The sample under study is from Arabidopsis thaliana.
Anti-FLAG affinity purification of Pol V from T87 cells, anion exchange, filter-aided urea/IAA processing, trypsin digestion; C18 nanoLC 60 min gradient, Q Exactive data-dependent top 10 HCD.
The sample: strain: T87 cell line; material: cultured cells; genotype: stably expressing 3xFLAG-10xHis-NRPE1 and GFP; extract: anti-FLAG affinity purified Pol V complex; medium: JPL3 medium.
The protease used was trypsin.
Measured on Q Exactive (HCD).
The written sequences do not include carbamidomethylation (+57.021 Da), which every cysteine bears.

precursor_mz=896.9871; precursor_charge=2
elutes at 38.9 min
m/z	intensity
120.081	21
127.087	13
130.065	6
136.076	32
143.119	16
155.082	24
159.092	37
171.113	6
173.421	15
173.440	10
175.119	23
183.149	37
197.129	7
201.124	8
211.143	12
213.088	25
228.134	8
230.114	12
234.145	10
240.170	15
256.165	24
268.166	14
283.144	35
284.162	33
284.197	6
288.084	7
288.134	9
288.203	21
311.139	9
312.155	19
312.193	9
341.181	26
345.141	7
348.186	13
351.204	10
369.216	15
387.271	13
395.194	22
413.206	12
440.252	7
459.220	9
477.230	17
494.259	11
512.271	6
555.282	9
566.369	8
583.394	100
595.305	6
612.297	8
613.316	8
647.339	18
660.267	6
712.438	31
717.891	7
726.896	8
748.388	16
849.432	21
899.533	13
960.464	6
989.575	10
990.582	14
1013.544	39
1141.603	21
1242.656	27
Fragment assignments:
mz,ion
175.119,y1
288.203,y2
387.271,y3
583.394,y5
712.438,y6
1013.544,y8
1141.603,y9
1242.656,y10
726.896,y12(2+)
284.162,b3
341.181,b4
566.369,y5-NH3
613.316,y10-NH3(2+)
717.891,y12-H2O(2+)
256.165,a3
228.134,internal GIG
268.166,internal IGP
312.193,internal PIT
345.141,internal TQD
369.216,internal GPIT
440.252,internal PITQ
555.282,internal PITQD
159.092,Imm-W
Rank 1: [+42.0106]-AGIGPITQDWEPVVIR
How sure: confident, 99%
Monoisotopic mass: 1791.9519 Da; Error: +4.3 ppm; Cleavages seen: 10 of 15; Observed mass: 1791.960 Da